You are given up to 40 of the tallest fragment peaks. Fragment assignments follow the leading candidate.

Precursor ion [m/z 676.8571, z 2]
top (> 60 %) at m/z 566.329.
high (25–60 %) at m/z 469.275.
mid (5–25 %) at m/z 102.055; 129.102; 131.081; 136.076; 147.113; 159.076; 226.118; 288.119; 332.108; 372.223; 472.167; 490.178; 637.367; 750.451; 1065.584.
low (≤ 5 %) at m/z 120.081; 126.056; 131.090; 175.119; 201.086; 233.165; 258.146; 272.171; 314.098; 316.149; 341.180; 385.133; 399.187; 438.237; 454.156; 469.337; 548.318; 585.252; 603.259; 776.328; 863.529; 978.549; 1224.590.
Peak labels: 566.329 is y5, 469.275 is y4, 637.367 is y6, 131.081 is a2, 159.076 is b2, 750.451 is y7, 288.119 is b3, 372.223 is y3, 472.167 is b5-H2O, 129.102 is y1-H2O, 490.178 is b5, 1065.584 is y10, 332.108 is internal ESD, 102.055 is imm. E, 226.118 is internal PQ, 147.113 is y1, 603.259 is b6, 201.086 is internal AE, 978.549 is y9, 585.252 is b6-H2O, 316.149 is internal SDI, 258.146 is y2-NH3, 863.529 is y8, 314.098 is internal ESD-H2O
Candidates:
1. SAESDILAPPPQK: almost certain, 99%
Measured neutral mass: 1351.700 Da

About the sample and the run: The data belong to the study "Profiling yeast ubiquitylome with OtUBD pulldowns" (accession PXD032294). The sample was taken from Saccharomyces cerevisiae. Sample details: material: whole cell lysate, affinity pulldown eluate; medium: YPD; time: mid-exponential phase. Digested with trypsin. Acquisition was done on Q Exactive.